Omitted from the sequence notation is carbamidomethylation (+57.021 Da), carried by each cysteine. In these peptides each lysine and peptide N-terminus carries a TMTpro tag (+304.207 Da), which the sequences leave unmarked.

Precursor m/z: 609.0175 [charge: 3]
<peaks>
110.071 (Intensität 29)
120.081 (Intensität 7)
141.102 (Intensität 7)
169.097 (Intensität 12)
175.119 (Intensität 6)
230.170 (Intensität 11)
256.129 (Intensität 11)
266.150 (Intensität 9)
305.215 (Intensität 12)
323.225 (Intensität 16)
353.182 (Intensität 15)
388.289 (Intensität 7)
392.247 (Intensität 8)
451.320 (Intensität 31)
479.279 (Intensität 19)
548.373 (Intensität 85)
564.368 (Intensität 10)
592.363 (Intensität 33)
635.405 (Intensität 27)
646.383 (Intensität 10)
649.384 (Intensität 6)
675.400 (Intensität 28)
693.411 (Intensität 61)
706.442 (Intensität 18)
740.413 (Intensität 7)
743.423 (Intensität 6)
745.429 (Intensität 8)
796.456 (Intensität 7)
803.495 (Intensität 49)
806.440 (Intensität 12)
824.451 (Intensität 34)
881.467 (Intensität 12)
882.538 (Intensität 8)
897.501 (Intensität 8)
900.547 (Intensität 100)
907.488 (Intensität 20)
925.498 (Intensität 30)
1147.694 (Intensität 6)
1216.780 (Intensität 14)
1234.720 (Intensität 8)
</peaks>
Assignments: int(PA-CO) 141.102, int(PA) 169.097, int(PAS) 256.129, int(PPA) 266.150, tag ion 305.215, int(PPAS) 353.182, b1 392.247, y1 451.320, b2 479.279, y2 548.373, a3 564.368, b3 592.363, y3 635.405, b4-H2O 675.400, b4 693.411, y4 706.442, a5 796.456, y5 803.495, b5-H2O 806.440, b5 824.451, y6-H2O 882.538, a6 897.501, y6 900.547, b6-H2O 907.488, b6 925.498
Peptide call: SSITMTPPASPK
Chance of being right: 99%
Mods: only the fixed ones; Formula: C68[13C]14H139N15[15N]4O24S; Share of listed intensity explained: 81%; Bond coverage: 11 of 11; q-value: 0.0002; Protein's organism: Rattus norvegicus; Residues the ladder does not order: none

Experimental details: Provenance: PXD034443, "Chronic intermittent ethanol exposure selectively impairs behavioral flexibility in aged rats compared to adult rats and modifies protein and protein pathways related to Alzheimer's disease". Sample from Rattus norvegicus. Digestion: trypsin. Instrument: Q Exactive HF.